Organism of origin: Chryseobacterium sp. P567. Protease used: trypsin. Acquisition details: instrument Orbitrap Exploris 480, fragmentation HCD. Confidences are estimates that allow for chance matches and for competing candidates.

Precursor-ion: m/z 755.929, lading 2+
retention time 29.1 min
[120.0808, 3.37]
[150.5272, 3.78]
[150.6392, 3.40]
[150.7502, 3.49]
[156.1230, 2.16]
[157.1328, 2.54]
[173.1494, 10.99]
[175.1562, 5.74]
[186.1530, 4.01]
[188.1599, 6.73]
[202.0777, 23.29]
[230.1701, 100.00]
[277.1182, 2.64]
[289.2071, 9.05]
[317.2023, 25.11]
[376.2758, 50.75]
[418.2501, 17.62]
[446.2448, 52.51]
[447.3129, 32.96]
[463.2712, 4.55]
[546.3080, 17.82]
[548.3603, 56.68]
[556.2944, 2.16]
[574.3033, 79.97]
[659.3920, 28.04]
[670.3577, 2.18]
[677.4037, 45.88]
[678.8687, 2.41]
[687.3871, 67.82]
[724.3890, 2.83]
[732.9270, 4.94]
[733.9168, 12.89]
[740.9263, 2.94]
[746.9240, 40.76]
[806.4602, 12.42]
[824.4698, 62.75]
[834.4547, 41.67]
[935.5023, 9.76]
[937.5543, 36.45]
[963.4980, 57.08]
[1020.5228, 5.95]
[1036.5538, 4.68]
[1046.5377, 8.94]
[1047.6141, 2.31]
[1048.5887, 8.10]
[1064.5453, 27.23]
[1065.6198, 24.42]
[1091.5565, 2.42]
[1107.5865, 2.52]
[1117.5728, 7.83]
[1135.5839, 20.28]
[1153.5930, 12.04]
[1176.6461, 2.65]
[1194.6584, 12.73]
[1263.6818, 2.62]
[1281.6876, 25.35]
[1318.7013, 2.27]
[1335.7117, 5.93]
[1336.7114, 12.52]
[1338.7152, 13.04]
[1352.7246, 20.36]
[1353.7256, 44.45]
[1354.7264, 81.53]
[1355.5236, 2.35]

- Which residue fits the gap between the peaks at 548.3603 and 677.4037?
  Measured gap 129.0434 versus residue mass 129.0426: a match to glutamate (E).

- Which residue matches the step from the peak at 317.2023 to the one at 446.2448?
  The residue matching the gap of 129.0425 is glutamate (E), residue mass 129.0426.

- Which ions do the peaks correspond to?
  y1 +K(+229.16) = 376.2758; y2 +A = 447.3129; y3 +T = 548.3603; y4 +E = 677.4037; y5 +F = 824.4698; y6 +L = 937.5543; y7 +Q = 1065.6198; y8 +E = 1194.6584; b1 +(+229.16)-S = 317.2023; b2 +E = 446.2448; b3 +Q = 574.3033; b4 +L = 687.3871; b5 +F = 834.4547; b6 +E = 963.4980; b7 +T = 1064.5453; b8 +A = 1135.5839; y4-H2O = 659.3920; y5-H2O = 806.4602; y7-NH3 = 1048.5887; y8-H2O = 1176.6461; b3-H2O = 556.2944; b4-NH3 = 670.3577; b7-H2O = 1046.5377; b8-H2O = 1117.5728; a1 = 289.2071; a2 = 418.2501; a3 = 546.3080; a6 = 935.5023; a7 = 1036.5538; a8 = 1107.5865; parent-H2O 2+ = 746.9240; internal FE = 277.1182; F immonium = 120.0808; intact tag = 230.1701

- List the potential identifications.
  (+229.16)-SEQLFETAK(+229.16)
Estimated confidence: confident

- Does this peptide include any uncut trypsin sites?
  It has none.

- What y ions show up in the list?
  y1, y2, y3, y4, y5, y6, y7 and y8.

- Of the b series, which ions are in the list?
  b1, b2, b3, b4, b5, b6, b7 and b8.

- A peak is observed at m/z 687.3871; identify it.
  The ion at m/z 687.3871 is b4, corresponding to the first 4 residues (SEQL), charge 1+.